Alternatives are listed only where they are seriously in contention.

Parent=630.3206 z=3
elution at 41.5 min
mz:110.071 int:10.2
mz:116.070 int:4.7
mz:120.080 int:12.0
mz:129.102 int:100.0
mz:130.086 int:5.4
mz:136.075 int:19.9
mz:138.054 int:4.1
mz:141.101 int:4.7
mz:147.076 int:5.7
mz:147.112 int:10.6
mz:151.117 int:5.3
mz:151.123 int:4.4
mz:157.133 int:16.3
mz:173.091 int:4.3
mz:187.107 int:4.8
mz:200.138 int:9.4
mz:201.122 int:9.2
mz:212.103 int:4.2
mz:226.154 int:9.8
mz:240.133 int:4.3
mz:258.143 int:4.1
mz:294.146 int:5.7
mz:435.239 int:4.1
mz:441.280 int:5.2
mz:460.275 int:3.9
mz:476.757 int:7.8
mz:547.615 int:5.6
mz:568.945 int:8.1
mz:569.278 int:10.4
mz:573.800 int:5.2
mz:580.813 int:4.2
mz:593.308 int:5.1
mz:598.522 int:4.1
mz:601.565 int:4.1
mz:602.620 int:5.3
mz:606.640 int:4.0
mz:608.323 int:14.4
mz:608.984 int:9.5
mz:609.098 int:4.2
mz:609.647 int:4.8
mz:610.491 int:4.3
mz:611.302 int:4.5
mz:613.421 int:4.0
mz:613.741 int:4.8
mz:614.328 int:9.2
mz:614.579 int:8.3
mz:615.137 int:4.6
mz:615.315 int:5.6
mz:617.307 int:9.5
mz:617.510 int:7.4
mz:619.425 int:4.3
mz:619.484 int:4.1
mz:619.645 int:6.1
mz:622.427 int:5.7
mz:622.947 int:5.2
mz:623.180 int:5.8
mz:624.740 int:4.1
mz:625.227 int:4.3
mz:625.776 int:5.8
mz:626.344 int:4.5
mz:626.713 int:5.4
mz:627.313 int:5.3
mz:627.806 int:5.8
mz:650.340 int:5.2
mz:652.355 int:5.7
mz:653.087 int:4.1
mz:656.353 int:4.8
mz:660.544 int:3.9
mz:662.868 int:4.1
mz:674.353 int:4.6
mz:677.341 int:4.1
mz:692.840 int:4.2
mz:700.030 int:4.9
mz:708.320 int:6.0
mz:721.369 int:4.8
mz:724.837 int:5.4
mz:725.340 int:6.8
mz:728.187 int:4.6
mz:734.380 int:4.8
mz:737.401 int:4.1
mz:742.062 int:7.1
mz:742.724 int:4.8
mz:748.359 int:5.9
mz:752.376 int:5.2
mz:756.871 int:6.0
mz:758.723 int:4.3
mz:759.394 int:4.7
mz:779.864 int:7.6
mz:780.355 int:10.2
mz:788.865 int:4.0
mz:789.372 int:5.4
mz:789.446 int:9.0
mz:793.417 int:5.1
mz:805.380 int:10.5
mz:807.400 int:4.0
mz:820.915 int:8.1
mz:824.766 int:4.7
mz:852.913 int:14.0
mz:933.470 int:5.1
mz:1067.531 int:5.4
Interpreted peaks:
- 129.10: y1-18
- 130.09: y1-17
- 136.08: imm(Y)
- 147.11: y1
- 157.13: a2
- 258.14: y2-18
- 441.28: b4
- 460.28: y4
- 476.76: y8^2+
- 568.95: y14^3+
- 569.28: y14^3+ isotope
- 606.64: y15^3+
- 608.98: p-64^3+
- 692.84: y12-64^2+
- 724.84: y12^2+
- 725.34: y12^2+ isotope
- 756.87: y13-64^2+
- 779.86: y13-18^2+
- 780.36: y13-17^2+
- 788.87: y13^2+
- 789.37: y13^2+ isotope
- 789.45: y7
- 807.40: b14^2+
- 820.92: y14-64^2+
- 852.91: y14^2+
- 1067.53: y9
Putative IDs:
1. ALKQYAM(ox)DYSNKALEK: 99%
PTMs: oxidation on M7; Molecular formula: C83H133N21O27S; Monoisotopic mass: 1887.9400 Da; Matched intensity: 42%; Bond coverage: 10 of 15; Observed mass: 1887.940 Da

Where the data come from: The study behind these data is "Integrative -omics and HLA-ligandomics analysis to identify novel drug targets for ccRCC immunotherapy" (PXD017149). This sample is of Homo sapiens origin. Experimental condition: material: tumor tissue; clinical group: clear cell renal cell carcinoma; extract: HLA class II peptides (Tü39 and L243 immunoprecipitation). Enzyme: none (no digestion step). Which instrument and fragmentation? LTQ Orbitrap and HCD.